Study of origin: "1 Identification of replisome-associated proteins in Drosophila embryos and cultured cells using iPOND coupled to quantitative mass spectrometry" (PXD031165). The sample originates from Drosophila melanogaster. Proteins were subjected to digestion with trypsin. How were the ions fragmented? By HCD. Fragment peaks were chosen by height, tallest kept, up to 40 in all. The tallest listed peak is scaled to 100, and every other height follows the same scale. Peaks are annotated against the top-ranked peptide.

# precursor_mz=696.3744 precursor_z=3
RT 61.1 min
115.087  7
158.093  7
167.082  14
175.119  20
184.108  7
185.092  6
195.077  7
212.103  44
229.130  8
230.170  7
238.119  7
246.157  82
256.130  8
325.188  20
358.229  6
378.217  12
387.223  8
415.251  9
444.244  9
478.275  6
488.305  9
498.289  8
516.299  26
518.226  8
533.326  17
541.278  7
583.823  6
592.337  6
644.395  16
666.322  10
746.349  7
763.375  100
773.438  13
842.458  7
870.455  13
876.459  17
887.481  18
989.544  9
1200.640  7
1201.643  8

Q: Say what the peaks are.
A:
- a3, 158.093
- internal PS-H2O, 167.082
- y1, 175.119
- internal NP-CO, 184.108
- internal PS, 185.092
- internal NP, 212.103
- y2-NH3, 229.130
- cleaved tag, 230.170
- internal PSA-H2O, 238.119
- y2, 246.157
- internal PSA, 256.130
- internal PNL, 325.188
- b6-H2O^2, 378.217
- b6^2, 387.223
- b7^2, 444.244
- internal PSAFD, 518.226
- b9-NH3^2, 541.278
- b5, 644.395
- y6, 666.322
- y7-NH3, 746.349
- y7, 763.375
- b6, 773.438
- b7-NH3, 870.455
- y8, 876.459
- b7, 887.481
- y9, 989.544
- y11, 1200.640
- y11 13C, 1201.643

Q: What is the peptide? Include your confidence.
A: GAGTK[+229.1629]ENPNLIPSAFDAR (prob. 0.99)

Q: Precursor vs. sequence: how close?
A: Using the theoretical m/z of 696.3743, one obtains an error of +0.2 ppm.

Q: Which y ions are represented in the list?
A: y1, y2, y6, y7, y8, y9 and y11.

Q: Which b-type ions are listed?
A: b5, b6 and b7.

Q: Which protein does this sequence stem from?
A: RH49324p (COX5B, Q86NN8), residues 97 to 114.